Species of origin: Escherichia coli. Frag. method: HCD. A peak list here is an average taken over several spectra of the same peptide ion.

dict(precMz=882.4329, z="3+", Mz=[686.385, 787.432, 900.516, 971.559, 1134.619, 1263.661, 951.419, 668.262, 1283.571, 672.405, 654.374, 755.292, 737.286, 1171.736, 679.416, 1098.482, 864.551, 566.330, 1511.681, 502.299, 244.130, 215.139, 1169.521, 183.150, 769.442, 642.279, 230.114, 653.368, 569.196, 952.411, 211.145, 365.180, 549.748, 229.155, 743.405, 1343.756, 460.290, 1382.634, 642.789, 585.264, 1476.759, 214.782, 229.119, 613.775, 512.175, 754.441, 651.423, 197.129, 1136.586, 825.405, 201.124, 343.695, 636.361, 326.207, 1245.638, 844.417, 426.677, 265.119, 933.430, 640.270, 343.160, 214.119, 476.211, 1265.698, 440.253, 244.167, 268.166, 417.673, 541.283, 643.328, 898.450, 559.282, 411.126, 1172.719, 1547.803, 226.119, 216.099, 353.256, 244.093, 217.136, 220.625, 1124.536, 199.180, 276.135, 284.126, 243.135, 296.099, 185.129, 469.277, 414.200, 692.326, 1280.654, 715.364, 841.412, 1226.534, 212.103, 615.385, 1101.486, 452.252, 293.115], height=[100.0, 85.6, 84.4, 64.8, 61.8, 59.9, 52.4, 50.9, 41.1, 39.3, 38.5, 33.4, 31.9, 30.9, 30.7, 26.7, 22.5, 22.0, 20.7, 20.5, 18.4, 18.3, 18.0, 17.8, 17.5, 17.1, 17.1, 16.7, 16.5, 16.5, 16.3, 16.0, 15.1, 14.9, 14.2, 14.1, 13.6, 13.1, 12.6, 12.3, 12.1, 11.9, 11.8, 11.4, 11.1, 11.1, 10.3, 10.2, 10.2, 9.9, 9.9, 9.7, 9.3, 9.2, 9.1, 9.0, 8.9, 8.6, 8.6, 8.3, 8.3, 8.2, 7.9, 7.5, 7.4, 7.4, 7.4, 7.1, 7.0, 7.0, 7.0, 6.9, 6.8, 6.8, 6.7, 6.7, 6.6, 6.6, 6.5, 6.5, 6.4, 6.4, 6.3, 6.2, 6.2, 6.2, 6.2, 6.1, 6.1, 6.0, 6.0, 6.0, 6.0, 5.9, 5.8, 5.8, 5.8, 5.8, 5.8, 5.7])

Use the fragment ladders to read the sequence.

For the precursor at m/z 882.4329 in charge state 3+, the neutral mass is 2644.277 Da.

The y-ion series, read from the C-terminus, with a start of 19.018 (water plus a proton):
y 460.290: +441.272 = a gap that this step does not resolve
y 686.385: +226.095 = possibly E + P
y 787.432: +101.047 = T
y 900.516: +113.084 = L/I
y 971.559: +71.043 = A
y 1134.619: +163.060 = Y
y 1263.661: +129.042 = E
y 1476.759: +213.098 = possibly N + V
y 1547.803: +71.044 = A
Taking the last y ion from MH+ leaves 1097.48 = a gap that this step does not resolve

Here is the b series, read from the N-terminus and starting from a proton (1.007):
b 296.099: +295.092 = a gap that this step does not resolve
b 411.126: +115.027 = D
b 512.175: +101.049 = T
b 569.196: +57.021 = G
b 668.262: +99.066 = V
b 755.292: +87.030 = S
b 951.419: +196.127 = possibly P + V
b 1098.482: +147.063 = F
b 1169.521: +71.039 = A
b 1226.534: +57.013 = G
b 1283.571: +57.037 = G
b 1382.634: +99.063 = V
b 1511.681: +129.047 = E

That gives [gap 295.092]DTGVS[gap 196.127]FAGGVEYALT[gap 226.095][gap 441.272]; these steps do not settle the rest. L stands for leucine or isoleucine, which have the same mass.

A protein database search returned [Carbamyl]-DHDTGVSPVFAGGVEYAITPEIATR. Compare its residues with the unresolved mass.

- [Carbamyl]-DH: calculated 295.092, observed 295.092
- PV: calculated 196.121, observed 196.127
- PE: calculated 226.095, observed 226.095
- IATR: calculated 441.270, observed 441.272
The peptide's calculated mass is 2644.277 Da.

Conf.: 99%
Interpreted peaks:
185.129	int. AI
197.129	int. PV
201.124	int. VE-CO
214.119	int. GGV
215.139	int. IT
226.119	int. GVS-H2O
229.119	int. VE
243.135	int. EI
244.130	int. GVS
265.119	int. EY-CO
276.135	int. FAG
293.115	int. EY
296.099	b2
343.160	int. GGVE
343.695	y6 2+
411.126	b3
417.673	b8-H2O 2+
426.677	b8 2+
460.290	y4
476.211	b9 2+
512.175	b4
549.748	b10 2+
569.196	b5
585.264	b11 2+
613.775	b12 2+
640.270	a6
642.279	b13 2+
642.789	b13 2+ isotope
668.262	b6
686.385	y6
737.286	b7-H2O
755.292	b7
787.432	y7
900.516	y8
951.419	b9
952.411	b9 isotope
971.559	y9
1098.482	b10
1134.619	y10
1169.521	b11
1226.534	b12
1245.638	y11-H2O
1263.661	y11
1283.571	b13
1382.634	b14
1476.759	y14
1511.681	b15
1547.803	y15